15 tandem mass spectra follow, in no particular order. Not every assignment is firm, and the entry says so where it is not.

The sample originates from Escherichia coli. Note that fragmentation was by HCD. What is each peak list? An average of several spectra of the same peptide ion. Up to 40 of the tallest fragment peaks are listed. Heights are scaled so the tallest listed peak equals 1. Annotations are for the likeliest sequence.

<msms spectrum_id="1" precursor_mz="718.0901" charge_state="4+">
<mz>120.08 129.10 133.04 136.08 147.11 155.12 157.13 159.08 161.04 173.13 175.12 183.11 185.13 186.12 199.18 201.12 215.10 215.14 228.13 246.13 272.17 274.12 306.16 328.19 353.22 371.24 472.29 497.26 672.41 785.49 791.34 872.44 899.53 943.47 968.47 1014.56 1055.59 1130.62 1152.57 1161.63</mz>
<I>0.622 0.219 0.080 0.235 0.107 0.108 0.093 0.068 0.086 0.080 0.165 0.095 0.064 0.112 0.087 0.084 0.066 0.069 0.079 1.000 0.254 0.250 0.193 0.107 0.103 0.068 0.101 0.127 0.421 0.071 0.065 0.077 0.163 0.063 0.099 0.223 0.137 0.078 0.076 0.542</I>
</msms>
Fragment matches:
| m/z | ion |
|---|---|
| 120.08 | imm. F |
| 175.12 | y1 |
| 497.26 | y4 |
| 872.44 | y7 |
| 943.47 | y8 |
Best candidate: TADKDSATSQFFIN[Deamidated]VADNAFLDHGQR
Conf.: long shot, 30%
Alternative assignments: TADKDSATSQFFINVADN[Deamidated]AFLDHGQR (long shot, 25%)
Too few site-determining ions to place the modification firmly.

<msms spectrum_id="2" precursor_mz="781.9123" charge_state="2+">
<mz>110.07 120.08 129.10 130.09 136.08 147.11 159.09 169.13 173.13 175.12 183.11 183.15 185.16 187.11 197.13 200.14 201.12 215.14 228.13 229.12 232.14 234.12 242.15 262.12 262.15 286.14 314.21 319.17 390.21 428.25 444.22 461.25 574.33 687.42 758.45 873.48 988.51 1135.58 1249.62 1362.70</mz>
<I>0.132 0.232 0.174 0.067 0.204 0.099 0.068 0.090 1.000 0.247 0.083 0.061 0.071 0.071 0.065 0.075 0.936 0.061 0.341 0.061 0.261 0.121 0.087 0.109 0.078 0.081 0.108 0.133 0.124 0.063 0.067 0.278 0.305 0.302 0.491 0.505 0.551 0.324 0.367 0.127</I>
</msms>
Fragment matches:
| m/z | ion |
|---|---|
| 173.13 | a2 |
| 201.12 | b2 |
| 988.51 | y10 |
| 873.48 | y9 |
| 758.45 | y8 |
| 1249.62 | y12 |
| 228.13 | int(IN) |
| 1135.58 | y11 |
| 574.33 | y6 |
| 687.42 | y7 |
| 461.25 | y5 |
| 175.12 | y1 |
| 120.08 | imm. F |
| 319.17 | y3 |
| 1362.70 | y13 |
| 390.21 | y4 |
| 234.12 | int(NF-CO) |
| 262.12 | int(NF) |
| 314.21 | b3 |
| 183.11 | b2-H2O |
| 262.15 | y2 |
| 200.14 | int(IN-CO) |
| 444.22 | y5-NH3 |
| 428.25 | b4 |
Best candidate: TVINFDN[Deamidated]AIIAAGSR
Conf.: near certain, 99%
Matched intensity: 81%

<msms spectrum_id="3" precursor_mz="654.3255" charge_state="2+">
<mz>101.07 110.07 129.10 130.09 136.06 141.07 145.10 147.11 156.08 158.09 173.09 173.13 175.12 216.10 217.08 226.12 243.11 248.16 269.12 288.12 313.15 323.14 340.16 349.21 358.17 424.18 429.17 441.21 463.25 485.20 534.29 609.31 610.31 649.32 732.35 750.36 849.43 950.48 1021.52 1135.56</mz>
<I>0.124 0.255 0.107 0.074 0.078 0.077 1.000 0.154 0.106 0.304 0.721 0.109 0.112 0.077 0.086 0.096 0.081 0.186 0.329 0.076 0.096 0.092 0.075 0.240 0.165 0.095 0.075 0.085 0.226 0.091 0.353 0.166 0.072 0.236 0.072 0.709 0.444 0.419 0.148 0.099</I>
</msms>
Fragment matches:
| m/z | ion |
|---|---|
| 145.10 | a2 |
| 173.09 | b2 |
| 750.36 | y7 |
| 849.43 | y8 |
| 950.48 | y9 |
| 534.29 | y5 |
| 269.12 | b3-H2O |
| 349.21 | y3 |
| 649.32 | y6 |
| 463.25 | y4 |
| 248.16 | y2 |
| 358.17 | b4 |
| 147.11 | y1 |
| 1021.52 | y10 |
| 129.10 | y1-H2O |
| 1135.56 | y11 |
| 217.08 | int(TD) |
| 441.21 | b5-H2O |
| 216.10 | int(NT) |
| 288.12 | int(TDA) |
| 340.16 | b4-H2O |
| 130.09 | y1-NH3 |
| 732.35 | y7-H2O |
Best candidate: TANATVTDANTTK
Conf.: near certain, 99%
Matched intensity: 75%

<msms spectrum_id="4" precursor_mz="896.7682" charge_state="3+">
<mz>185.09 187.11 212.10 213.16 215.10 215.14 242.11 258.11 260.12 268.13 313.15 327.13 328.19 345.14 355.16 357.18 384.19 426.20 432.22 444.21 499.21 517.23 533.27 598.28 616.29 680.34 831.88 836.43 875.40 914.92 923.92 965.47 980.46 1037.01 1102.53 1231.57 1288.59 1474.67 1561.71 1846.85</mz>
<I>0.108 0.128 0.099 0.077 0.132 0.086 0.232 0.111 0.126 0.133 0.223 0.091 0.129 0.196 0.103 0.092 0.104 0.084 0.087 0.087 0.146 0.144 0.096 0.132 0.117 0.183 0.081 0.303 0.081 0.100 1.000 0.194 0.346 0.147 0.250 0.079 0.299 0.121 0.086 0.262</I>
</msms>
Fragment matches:
| m/z | ion |
|---|---|
| 923.92 | y17 2+ |
| 980.46 | y18 2+ |
| 836.43 | y8 |
| 1288.59 | y12 |
| 1846.85 | y17 |
| 1102.53 | y10 |
| 242.11 | b3-H2O |
| 313.15 | b4-H2O |
| 345.14 | int(SAAD) |
| 965.47 | y9 |
| 680.34 | y6 |
| 1037.01 | y19 2+ |
| 499.21 | b6-H2O |
| 517.23 | b6 |
| 598.28 | b7-H2O |
| 215.10 | int(DV) |
| 328.19 | int(DVI) |
| 187.11 | int(DV-CO) |
| 260.12 | b3 |
| 1474.67 | y13 |
| 616.29 | b7 |
| 258.11 | int(AAD) |
| 185.09 | int(PS) |
| 384.19 | b5-H2O |
| 914.92 | y17-H2O 2+ |
| 533.27 | y5 |
| 357.18 | int(AADV) |
| 432.22 | y4 |
| 1561.71 | y14 |
| 831.88 | y15 2+ |
| 875.40 | y16 2+ |
| 1231.57 | y11 |
| 213.16 | int(VI) |
Best candidate: TASAADVILPSTSWGEHEGVFTAADR
Conf.: near certain, 99%
Matched intensity: 90%

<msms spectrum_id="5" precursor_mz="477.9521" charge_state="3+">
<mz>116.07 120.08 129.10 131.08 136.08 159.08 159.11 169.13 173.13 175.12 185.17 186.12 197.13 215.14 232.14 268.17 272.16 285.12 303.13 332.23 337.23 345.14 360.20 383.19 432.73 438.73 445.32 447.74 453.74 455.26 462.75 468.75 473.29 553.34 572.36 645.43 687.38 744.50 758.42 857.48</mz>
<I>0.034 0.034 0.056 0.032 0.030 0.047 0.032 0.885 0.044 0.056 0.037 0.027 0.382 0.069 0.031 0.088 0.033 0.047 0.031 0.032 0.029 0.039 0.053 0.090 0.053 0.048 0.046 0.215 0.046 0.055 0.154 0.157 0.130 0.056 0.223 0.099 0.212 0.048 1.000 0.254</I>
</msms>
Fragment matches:
| m/z | ion |
|---|---|
| 645.43 | y6 |
| 129.10 | y1-H2O |
| 744.50 | y7 |
| 159.08 | b2 |
| 445.32 | y4 |
| 131.08 | a2 |
| 332.23 | y3 |
Best candidate: TGSVTELVSILGKK
Conf.: very likely, 90%
Matched intensity: 7%

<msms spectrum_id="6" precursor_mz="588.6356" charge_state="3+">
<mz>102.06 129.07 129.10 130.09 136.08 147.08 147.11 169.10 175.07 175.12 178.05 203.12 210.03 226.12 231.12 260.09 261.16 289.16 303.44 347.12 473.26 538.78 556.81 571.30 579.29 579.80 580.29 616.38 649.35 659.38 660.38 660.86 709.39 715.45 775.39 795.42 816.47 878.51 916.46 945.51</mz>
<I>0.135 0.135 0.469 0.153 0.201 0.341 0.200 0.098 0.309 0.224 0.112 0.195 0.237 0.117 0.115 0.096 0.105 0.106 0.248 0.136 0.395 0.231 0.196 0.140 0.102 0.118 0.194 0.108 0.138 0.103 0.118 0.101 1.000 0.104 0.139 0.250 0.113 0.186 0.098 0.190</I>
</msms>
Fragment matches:
| m/z | ion |
|---|---|
| 709.39 | y12 2+ |
| 147.08 | a2 |
| 175.07 | b2 |
| 175.12 | y1 |
| 136.08 | imm. Y |
| 878.51 | y7 |
| 347.12 | b4 |
| 102.06 | imm. E |
| 616.38 | y5 |
| 715.45 | y6 |
| 660.86 | y11 2+ |
| 260.09 | int(SGD) |
Best candidate: SSGDPADQKYVELKAR
Conf.: very likely, 90%
Matched intensity: 38%

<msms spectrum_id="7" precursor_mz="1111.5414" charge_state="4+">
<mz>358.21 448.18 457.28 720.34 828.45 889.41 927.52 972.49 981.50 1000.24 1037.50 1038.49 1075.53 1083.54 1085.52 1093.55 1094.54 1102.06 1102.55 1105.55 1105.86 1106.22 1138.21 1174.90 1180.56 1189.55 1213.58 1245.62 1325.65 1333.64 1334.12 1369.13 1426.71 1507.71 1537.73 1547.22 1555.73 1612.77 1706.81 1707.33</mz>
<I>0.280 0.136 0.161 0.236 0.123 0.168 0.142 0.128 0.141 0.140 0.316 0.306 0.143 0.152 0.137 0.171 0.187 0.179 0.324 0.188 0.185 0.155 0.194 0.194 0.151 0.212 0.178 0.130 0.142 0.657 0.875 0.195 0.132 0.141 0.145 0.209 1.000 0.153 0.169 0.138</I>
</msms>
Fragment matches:
| m/z | ion |
|---|---|
| 1555.73 | y26 2+ |
| 1037.50 | y26 3+ |
| 358.21 | int(PFL) |
| 720.34 | y6 |
| 1547.22 | y26-NH3 2+ |
| 1369.13 | y23 2+ |
| 1213.58 | y31 3+ |
| 889.41 | y22 3+ |
| 457.28 | int(PFLV) |
| 1180.56 | y30 3+ |
| 1085.52 | y18 2+ |
| 448.18 | b4 |
Best candidate: TTMNPFLVQSTLPYLAPHFDQIANHHYRPAFDEGMQQK
Conf.: toss-up, 60%

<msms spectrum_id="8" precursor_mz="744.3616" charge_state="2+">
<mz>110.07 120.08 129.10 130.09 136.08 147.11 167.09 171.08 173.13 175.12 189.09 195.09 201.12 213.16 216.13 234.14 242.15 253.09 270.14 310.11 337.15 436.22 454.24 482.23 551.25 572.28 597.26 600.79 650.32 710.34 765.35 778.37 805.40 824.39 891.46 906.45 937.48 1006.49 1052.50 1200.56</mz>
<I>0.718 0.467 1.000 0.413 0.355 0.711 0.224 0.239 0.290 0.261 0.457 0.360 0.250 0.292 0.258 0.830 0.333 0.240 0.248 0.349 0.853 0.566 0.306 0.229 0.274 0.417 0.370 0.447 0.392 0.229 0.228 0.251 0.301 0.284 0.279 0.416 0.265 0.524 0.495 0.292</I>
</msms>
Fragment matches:
| m/z | ion |
|---|---|
| 129.10 | y1-H2O |
| 337.15 | y3 |
| 234.14 | y2 |
| 110.07 | imm. H |
| 147.11 | y1 |
| 436.22 | y4 |
| 1006.49 | y9 |
| 1052.50 | b10 |
| 189.09 | b2 |
| 600.79 | y11 2+ |
| 572.28 | y10 2+ |
| 130.09 | y1-NH3 |
| 650.32 | y12 2+ |
| 597.26 | b6 |
| 195.09 | int(GH) |
| 310.11 | int(GHD) |
| 454.24 | a5 |
| 1200.56 | y11 |
| 173.13 | int(TV-CO) |
| 824.39 | b8 |
| 891.46 | y8 |
| 551.25 | y5 |
| 937.48 | b9 |
| 216.13 | y2-H2O |
| 778.37 | y7 |
| 201.12 | int(TV) |
| 270.14 | b3-H2O |
| 253.09 | int(HD) |
| 171.08 | b2-H2O |
| 710.34 | b7 |
| 482.23 | b5 |
| 167.09 | int(GH-CO) |
Best candidate: STVGHDLNLDVCSK
Conf.: near certain, 99%
Matched intensity: 83%

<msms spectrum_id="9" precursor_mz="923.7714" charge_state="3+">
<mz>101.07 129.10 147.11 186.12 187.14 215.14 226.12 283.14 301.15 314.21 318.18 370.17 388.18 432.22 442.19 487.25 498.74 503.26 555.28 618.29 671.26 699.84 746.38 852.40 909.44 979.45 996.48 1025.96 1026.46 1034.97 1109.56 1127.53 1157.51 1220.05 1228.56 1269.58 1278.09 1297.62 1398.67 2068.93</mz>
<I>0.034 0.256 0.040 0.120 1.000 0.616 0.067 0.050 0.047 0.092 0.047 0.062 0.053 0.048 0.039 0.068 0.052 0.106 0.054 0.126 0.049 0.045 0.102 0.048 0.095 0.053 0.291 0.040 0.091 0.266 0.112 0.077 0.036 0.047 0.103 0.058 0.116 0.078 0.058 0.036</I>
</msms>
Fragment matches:
| m/z | ion |
|---|---|
| 187.14 | a2 |
| 215.14 | b2 |
| 996.48 | y9 |
| 1034.97 | y19 2+ |
| 129.10 | y1-H2O |
| 618.29 | y6 |
| 186.12 | int(GK) |
| 1278.09 | y24 2+ |
| 1109.56 | y10 |
| 503.26 | y5 |
| 1228.56 | y23 2+ |
| 746.38 | y7 |
| 909.44 | y8 |
| 314.21 | b3 |
| 1026.46 | y19-NH3 2+ |
| 1297.62 | y12 |
| 1127.53 | y21 2+ |
| 226.12 | int(PQ) |
| 1269.58 | y24-NH3 2+ |
| 1398.67 | y13 |
| 555.28 | y10 2+ |
| 979.45 | y9-NH3 |
| 388.18 | int(SDGK) |
| 498.74 | y9 2+ |
| 671.26 | int(PQTDND) |
| 432.22 | y4 |
| 852.40 | y24 3+ |
| 301.15 | y3-NH3 |
| 1220.05 | y23-NH3 2+ |
| 318.18 | y3 |
| 699.84 | y13 2+ |
| 147.11 | y1 |
| 1025.96 | y19-H2O 2+ |
| 442.19 | int(PQTD) |
| 2068.93 | y19 |
| 101.07 | imm. Q |
Best candidate: TIVSDGKPQTDNDTGMISYKDANGNK
Conf.: near certain, 99%
Matched intensity: 95%

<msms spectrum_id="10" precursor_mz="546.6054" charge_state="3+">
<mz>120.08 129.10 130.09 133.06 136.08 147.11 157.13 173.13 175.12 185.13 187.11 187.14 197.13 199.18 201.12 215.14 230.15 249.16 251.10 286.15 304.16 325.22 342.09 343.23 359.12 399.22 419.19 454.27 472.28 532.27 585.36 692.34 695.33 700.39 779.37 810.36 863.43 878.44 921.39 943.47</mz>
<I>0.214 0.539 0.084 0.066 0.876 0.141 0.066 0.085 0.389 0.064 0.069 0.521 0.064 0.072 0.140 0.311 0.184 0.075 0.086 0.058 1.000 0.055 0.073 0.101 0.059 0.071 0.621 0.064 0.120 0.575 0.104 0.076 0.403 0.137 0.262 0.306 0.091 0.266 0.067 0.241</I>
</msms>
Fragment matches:
| m/z | ion |
|---|---|
| 304.16 | y2 |
| 136.08 | imm. Y |
| 419.19 | y3 |
| 532.27 | y4 |
| 695.33 | y5 |
| 175.12 | y1 |
| 810.36 | y6 |
| 943.47 | b8 |
| 230.15 | b2 |
| 700.39 | b6 |
| 472.28 | b4 |
| 585.36 | b5 |
| 343.23 | b3 |
| 921.39 | y7-NH3 |
| 454.27 | b4-H2O |
| 359.12 | int(DQD) |
| 286.15 | y2-H2O |
| 325.22 | b3-H2O |
Best candidate: TKIELDQDYIDER
Conf.: near certain, 99%
Matched intensity: 61%

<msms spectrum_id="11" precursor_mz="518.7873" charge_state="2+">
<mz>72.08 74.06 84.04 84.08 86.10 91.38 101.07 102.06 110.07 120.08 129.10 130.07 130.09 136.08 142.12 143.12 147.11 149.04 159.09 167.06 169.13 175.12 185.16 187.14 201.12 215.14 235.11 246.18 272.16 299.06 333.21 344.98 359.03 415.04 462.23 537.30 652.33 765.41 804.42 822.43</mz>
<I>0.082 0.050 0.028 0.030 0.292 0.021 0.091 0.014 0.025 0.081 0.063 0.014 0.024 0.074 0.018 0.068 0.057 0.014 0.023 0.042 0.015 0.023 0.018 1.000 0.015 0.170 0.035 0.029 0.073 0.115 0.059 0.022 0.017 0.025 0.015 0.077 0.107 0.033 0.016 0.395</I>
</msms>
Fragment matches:
| m/z | ion |
|---|---|
| 187.14 | a2 |
| 822.43 | y8 |
| 86.10 | imm. L/I |
| 215.14 | b2 |
| 652.33 | y6 |
| 72.08 | imm. V |
| 120.08 | imm. F |
| 537.30 | y5 |
| 272.16 | b3 |
| 129.10 | y1-H2O |
| 333.21 | y3 |
| 147.11 | y1 |
| 74.06 | a1 |
| 235.11 | int(FS) |
| 765.41 | y7 |
| 84.08 | imm. K-NH3 |
| 246.18 | y2 |
| 130.09 | y1-NH3 |
| 804.42 | y8-H2O |
Best candidate: TLGLDGFSVK
Conf.: near certain, 99%
Matched intensity: 79%

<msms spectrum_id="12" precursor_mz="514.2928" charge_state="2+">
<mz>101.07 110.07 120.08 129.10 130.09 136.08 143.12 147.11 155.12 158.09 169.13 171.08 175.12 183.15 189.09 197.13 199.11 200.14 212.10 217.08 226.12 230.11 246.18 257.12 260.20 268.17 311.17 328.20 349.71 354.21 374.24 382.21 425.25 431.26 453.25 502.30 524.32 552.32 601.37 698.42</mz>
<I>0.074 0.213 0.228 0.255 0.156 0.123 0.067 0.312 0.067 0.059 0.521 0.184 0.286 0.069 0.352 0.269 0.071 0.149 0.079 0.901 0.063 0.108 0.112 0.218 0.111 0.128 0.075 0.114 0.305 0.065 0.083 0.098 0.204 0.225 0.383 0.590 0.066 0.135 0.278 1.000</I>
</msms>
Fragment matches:
| m/z | ion |
|---|---|
| 698.42 | y8 |
| 217.08 | b2 |
| 502.30 | y6 |
| 169.13 | int(PV-CO) |
| 453.25 | int(PVAGGA) |
| 189.09 | a2 |
| 147.11 | y1 |
| 349.71 | y8 2+ |
| 601.37 | y7 |
| 197.13 | int(PV) |
| 129.10 | y1-H2O |
| 431.26 | y5 |
| 257.12 | int(AGGA) |
| 130.09 | y1-NH3 |
| 268.17 | int(PVA) |
| 246.18 | y2 |
| 382.21 | int(PVAGG) |
| 374.24 | y4 |
Best candidate: TDIPVAGGAVK
Conf.: near certain, 99%
Matched intensity: 70%

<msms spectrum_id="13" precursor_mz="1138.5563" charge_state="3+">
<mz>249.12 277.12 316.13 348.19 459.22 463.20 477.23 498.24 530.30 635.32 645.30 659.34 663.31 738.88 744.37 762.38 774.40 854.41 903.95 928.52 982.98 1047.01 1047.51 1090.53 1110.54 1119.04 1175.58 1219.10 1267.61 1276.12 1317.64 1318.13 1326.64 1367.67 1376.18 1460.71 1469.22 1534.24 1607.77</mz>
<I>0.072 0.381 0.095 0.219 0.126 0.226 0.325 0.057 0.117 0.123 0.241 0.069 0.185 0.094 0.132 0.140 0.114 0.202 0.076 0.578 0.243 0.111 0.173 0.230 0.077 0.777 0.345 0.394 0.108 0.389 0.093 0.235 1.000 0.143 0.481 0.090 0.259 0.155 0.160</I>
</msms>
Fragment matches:
| m/z | ion |
|---|---|
| 1326.64 | y26 2+ |
| 1119.04 | y22 2+ |
| 928.52 | y9 |
| 1376.18 | y27 2+ |
| 1219.10 | y24 2+ |
| 1276.12 | y25 2+ |
| 277.12 | int(FE) |
| 1175.58 | y23 2+ |
| 477.23 | b4 |
| 1469.22 | y28 2+ |
| 982.98 | y19 2+ |
| 645.30 | b5-H2O |
| 1318.13 | y26-NH3 2+ |
| 1090.53 | y21 2+ |
| 463.20 | int(FEW) |
| 348.19 | b3 |
| 854.41 | y16 2+ |
| 663.31 | b5 |
| 1047.51 | y20 2+ isotope |
| 1607.77 | b15 |
| 1367.67 | y27-NH3 2+ |
| 762.38 | b6 |
| 744.37 | b6-H2O |
| 459.22 | b4-H2O |
| 635.32 | a5 |
| 530.30 | y5 |
| 774.40 | y15 2+ |
| 1047.01 | y20 2+ |
| 1267.61 | y25-NH3 2+ |
| 316.13 | int(EW) |
| 738.88 | y14 2+ |
| 1317.64 | y26-H2O 2+ |
| 1460.71 | y28-NH3 2+ |
| 1110.54 | y22-NH3 2+ |
| 903.95 | y17 2+ |
| 249.12 | int(FE-CO) |
| 659.34 | y6 |
Best candidate: TVFEWVTNSLGSQGTVC[Carbamidomethyl]AGGRYDGLVEQLGGR
Conf.: near certain, 99%
Matched intensity: 98%

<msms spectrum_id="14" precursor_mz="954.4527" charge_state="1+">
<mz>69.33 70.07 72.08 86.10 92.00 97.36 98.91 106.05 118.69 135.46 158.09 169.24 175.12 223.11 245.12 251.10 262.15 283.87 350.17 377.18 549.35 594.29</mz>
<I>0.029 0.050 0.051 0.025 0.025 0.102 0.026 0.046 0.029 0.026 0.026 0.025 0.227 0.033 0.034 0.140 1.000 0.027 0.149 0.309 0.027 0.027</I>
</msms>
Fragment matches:
| m/z | ion |
|---|---|
| 262.15 | y2 |
| 377.18 | y3 |
| 175.12 | y1 |
| 350.17 | b3 |
| 251.10 | b2 |
| 72.08 | imm. V |
| 223.11 | a2 |
| 86.10 | imm. L/I |
Best candidate: SYVLDDSR
Conf.: near certain, 99%
Matched intensity: 79%

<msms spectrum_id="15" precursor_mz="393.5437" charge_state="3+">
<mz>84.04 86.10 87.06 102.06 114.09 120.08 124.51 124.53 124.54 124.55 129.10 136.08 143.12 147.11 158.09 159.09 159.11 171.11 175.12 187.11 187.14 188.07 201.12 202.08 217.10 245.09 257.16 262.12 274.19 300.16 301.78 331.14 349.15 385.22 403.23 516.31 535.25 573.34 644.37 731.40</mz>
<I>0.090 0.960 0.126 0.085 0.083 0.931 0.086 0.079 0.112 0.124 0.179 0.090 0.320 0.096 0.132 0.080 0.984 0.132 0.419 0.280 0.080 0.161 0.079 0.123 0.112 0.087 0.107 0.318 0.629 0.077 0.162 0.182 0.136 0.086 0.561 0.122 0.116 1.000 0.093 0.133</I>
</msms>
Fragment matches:
| m/z | ion |
|---|---|
| 573.34 | y5 |
| 159.11 | a2 |
| 86.10 | imm. L/I |
| 120.08 | imm. F |
| 274.19 | y2 |
| 403.23 | y3 |
| 175.12 | y1 |
| 143.12 | int(GL-CO) |
| 262.12 | int(FN) |
| 187.11 | b2 |
| 331.14 | int(FNS-H2O) |
| 349.15 | int(FNS) |
| 731.40 | y7 |
| 158.09 | y1-NH3 |
| 171.11 | int(GL) |
| 87.06 | imm. N |
| 202.08 | int(NS) |
| 516.31 | y4 |
| 535.25 | b5 |
| 257.16 | y2-NH3 |
| 644.37 | y6 |
| 84.04 | imm. E-H2O |
| 385.22 | y3-H2O |
| 102.06 | imm. E |
| 300.16 | int(GLE) |
Best candidate: SVFNSAGLEVR
Conf.: near certain, 99%
Matched intensity: 83%